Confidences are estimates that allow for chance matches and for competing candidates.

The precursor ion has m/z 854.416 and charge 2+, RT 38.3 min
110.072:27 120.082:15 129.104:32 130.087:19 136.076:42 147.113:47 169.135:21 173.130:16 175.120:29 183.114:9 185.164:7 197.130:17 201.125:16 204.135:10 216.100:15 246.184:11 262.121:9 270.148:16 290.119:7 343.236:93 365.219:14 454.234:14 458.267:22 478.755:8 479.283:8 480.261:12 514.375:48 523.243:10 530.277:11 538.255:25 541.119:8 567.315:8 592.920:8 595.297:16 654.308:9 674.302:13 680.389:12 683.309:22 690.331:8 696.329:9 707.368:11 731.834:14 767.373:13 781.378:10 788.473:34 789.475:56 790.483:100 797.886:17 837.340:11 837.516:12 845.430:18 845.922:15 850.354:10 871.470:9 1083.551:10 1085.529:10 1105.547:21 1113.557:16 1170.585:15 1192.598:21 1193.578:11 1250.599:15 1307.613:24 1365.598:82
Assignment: LSSLDSPDYLHDPVK plus a sodium ion in place of a proton (+21.982 Da), site not determined (prob. 90%)
Protein match: D-lactate dehydrogenase [cytochrome] 1, mitochondrial (DLD1, P32891); Organism: Saccharomyces cerevisiae
Annotation:
| m/z | ion |
|---|---|
| 343.236 | y3 |
| 1365.598 | b12 |
| 147.113 | y1 |
| 136.076 | immonium Y |
| 129.104 | y1-H2O |
| 110.072 | immonium H |
| 538.255 | b5 |
| 1307.613 | y11 |
| 458.267 | y4 |
| 683.309 | b12++ |
| 169.135 | PV-CO internal |
| 130.087 | y1-NH3 |
| 845.430 | parent-H2O++ |
| 197.130 | PV internal |
| 797.886 | y14++ |
| 201.125 | b2 |
| 173.130 | a2 |
| 270.148 | b3-H2O |
| 1250.599 | b11 |
| 1170.585 | y10 |
| 845.922 | parent-NH3++ |
| 731.834 | b13++ |
| 674.302 | b12-H2O++ |
| 246.184 | y2 |
| 1083.551 | y9 |
| 781.378 | b14++ |
| 183.114 | b2-H2O |
| 654.308 | y11++ |
| 871.470 | y7 |

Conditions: In terms of species, the sample is from Saccharomyces cerevisiae. The sample: material: mitochondria; genotype: fmp40 deletion; method: Orbitrap Exploris 480, DDA positive mode. Proteolysis was carried out with trypsin. The data were collected using HCD fragmentation.